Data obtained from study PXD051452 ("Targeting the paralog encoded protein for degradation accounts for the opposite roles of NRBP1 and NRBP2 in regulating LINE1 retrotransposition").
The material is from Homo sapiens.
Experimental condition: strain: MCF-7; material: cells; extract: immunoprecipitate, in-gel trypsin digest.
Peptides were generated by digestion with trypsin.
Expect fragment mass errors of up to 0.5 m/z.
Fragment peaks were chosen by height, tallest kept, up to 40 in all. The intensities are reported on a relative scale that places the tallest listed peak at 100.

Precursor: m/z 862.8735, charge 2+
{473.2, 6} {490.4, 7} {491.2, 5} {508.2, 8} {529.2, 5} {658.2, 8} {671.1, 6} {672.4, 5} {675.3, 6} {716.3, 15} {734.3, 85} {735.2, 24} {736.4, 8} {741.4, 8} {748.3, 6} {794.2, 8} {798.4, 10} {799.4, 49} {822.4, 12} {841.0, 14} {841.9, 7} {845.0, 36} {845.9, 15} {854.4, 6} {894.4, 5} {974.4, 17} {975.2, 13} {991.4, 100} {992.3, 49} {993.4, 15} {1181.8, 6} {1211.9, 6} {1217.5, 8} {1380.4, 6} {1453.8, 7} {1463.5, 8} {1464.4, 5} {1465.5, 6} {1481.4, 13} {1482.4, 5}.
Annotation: 490.4 y4-H2O+; 508.2 y4+; 529.2 b4+; 658.2 b5+; 716.3 y6-H2O+; 734.3 y6+; 735.2 y6+ isotope; 741.4 b11++; 974.4 b7-NH3+; 975.2 b7-NH3+ isotope; 991.4 b7+; 992.3 b7+ isotope; 1217.5 b9+; 1380.4 b10+; 1463.5 b11-H2O+; 1481.4 b11+; 1482.4 b11+ isotope
Peptide matches:
#1 NREEEW[Dioxidation]DPEYTPK (0.85)
#2 something unlisted (0.15)
Modified residues: dioxidation on W6; Elemental formula: C74H105N19O29; Precursor mass error: -0.1 ppm; Matched intensity: 61%; Cleavages seen: 6 of 12; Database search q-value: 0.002; Protein match: Thyroid hormone receptor-associated protein 3 (THRAP3, Q9Y2W1); Residues: 864-876; Organism: Homo sapiens; Observed mass: 1723.732 Da; Stretches of unproven order: N1-E4, W6-D7, P8-E9, P12-K13